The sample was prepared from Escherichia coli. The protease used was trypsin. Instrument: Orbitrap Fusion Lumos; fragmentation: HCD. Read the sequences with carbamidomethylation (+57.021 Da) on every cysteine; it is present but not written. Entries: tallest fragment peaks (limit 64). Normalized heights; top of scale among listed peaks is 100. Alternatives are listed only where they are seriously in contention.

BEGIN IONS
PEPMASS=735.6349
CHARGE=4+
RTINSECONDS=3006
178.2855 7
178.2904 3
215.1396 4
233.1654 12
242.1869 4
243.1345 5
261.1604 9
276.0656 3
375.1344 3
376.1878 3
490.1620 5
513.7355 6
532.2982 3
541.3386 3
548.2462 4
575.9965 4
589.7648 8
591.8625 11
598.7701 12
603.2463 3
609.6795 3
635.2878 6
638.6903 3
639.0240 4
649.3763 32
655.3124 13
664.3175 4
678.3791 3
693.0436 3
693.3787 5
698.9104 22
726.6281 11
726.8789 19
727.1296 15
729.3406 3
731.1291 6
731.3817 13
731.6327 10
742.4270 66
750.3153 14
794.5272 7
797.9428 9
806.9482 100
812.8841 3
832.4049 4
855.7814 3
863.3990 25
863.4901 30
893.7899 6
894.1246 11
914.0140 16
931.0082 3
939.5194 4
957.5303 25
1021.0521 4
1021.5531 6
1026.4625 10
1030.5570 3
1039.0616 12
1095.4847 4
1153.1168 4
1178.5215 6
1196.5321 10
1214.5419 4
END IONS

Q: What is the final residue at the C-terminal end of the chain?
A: It is lysine (K).

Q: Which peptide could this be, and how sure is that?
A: {"IFDCVDIYSTLESVDTMRPVVVRPK": "almost certain"}

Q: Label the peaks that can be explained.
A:
m/z 215.14: internal TL
m/z 233.17: y6(3+)
m/z 243.13: internal LE
m/z 261.16: b2
m/z 276.07: internal DC
m/z 375.13: internal DCV
m/z 376.19: b3
m/z 490.16: internal DCVD
m/z 541.34: y9(2+)
m/z 576.00: y15(3+)
m/z 591.86: y10(2+)
m/z 609.68: y16(3+)
m/z 635.29: b5
m/z 638.69: y17(3+)
m/z 639.02: y17(3+) 13C
m/z 649.38: y11(2+)
m/z 693.04: y18(3+)
m/z 693.38: y18(3+) 13C
m/z 698.91: y12(2+)
m/z 731.13: parent-H2O(4+)
m/z 731.38: parent-NH3(4+)
m/z 731.63: parent-NH3(4+) 13C
m/z 742.43: y13(2+)
m/z 750.32: b6
m/z 794.53: y7
m/z 797.94: y14-H2O(2+)
m/z 806.95: y14(2+)
m/z 863.40: b7
m/z 863.49: y15(2+)
m/z 893.79: y23(3+)
m/z 894.12: y23(3+) 13C
m/z 914.01: y16(2+)
m/z 957.53: y17(2+)
m/z 1026.46: b8
m/z 1030.56: y18-NH3(2+)
m/z 1039.06: y18(2+)
m/z 1095.48: b9-H2O
m/z 1153.12: y20(2+)
m/z 1196.53: b10-H2O
m/z 1214.54: b10

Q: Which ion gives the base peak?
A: The peak at m/z 806.9482 is y14(2+): the last 14 residues (ESVDTMRPVVVRPK), charge 2+.

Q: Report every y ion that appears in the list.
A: y6, y7, y9, y10, y11, y12, y13, y14, y15, y16, y17, y18, y20 and y23.